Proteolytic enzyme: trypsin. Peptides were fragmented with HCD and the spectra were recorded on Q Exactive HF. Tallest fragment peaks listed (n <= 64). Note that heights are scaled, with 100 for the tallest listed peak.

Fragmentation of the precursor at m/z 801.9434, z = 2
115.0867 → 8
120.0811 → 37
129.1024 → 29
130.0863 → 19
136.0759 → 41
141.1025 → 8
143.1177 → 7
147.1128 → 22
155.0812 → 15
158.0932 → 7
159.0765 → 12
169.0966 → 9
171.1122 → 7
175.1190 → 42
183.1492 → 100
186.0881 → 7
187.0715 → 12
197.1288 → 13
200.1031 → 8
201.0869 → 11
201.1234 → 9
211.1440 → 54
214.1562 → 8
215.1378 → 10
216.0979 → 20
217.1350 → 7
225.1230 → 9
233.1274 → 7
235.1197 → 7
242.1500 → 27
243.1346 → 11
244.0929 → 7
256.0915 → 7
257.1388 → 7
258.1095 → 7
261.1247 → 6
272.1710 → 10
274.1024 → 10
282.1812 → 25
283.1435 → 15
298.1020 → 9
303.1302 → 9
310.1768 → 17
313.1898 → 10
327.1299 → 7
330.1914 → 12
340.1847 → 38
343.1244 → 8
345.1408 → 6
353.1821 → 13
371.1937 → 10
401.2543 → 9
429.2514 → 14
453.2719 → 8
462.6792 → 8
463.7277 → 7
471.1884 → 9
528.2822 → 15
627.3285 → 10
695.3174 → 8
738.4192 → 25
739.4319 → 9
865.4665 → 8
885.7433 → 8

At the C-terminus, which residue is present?
K = lysine.

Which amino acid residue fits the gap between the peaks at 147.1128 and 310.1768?
Measured gap 163.0640 versus residue mass 163.0633: a match to tyrosine (Y).

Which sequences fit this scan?
PLELQFHPIAFYK (0.99)

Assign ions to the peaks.
120.08 [imm F], 129.10 [y1-H2O], 130.09 [y1-NH3], 136.08 [imm Y], 147.11 [y1], 183.15 [a2], 211.14 [b2], 214.16 [internal LQ-CO], 215.14 [internal LE-CO], 225.12 [internal LE-H2O], 235.12 [internal HP], 242.15 [internal LQ], 243.13 [internal LE], 282.18 [internal PIA], 310.18 [y2], 340.18 [b3], 353.18 [internal ELQ-H2O], 371.19 [internal ELQ], 429.25 [internal PIAF], 453.27 [b4], 528.28 [y4], 738.42 [y6]

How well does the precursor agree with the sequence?
That is an error of +7.3 ppm, since the calculated m/z is 801.9376.

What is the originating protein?
Flagellar associated protein (CHLRE_03g171900v5, A0A2K3DX53), residues 72 to 84.